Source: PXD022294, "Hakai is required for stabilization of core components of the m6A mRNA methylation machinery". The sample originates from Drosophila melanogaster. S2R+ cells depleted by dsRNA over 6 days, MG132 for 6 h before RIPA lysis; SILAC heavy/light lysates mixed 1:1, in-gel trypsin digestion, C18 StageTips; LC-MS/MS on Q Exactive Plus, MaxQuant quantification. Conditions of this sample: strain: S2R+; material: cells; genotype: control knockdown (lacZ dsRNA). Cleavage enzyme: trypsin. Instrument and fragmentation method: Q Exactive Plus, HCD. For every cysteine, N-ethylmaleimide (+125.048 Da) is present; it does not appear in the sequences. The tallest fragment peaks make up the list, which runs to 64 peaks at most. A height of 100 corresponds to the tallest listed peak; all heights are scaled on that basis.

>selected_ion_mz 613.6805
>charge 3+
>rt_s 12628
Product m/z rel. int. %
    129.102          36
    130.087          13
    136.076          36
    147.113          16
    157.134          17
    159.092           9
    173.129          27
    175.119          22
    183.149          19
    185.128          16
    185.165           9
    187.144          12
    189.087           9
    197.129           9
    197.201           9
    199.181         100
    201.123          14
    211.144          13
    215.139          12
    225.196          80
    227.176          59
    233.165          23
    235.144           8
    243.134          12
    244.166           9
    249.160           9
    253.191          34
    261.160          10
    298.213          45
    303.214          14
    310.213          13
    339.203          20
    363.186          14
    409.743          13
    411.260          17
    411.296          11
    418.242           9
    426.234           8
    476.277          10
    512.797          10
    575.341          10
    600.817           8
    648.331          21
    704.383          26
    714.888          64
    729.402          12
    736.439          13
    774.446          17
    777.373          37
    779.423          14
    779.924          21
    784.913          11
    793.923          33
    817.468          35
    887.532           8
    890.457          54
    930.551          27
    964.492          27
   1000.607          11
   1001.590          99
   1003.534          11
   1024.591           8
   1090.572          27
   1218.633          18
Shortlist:
1. (+26)-ILGTPIQSIIETEDRK	fairly confident, 85%
2. something else	doubtful, 15%
PTMs: an acetaldehyde adduct on the N-terminus; Monoisotopic mass: 1838.0149 Da; Mass error: +2.6 ppm; Explained intensity: 38%; Bond coverage: 12 of 15; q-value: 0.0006; Observed mass: 1838.020 Da; Order taken from the database: I1-L2, P5-I6, T12-E13
Marked peaks: y1 (147.113), y2 (303.214), y3 (418.242), y5 (648.331), y6 (777.373), y7 (890.457), y8 (1003.534), y9 (1090.572), y10 (1218.633), y12++ (714.888), y14++ (793.923), b2 (253.191), b3 (310.213), b4 (411.260), y1-H2O (129.102), y1-NH3 (130.087), y10-H2O++ (600.817), y14-H2O++ (784.913), a2 (225.196), int. PIQ (339.203), int. PIQS (426.234)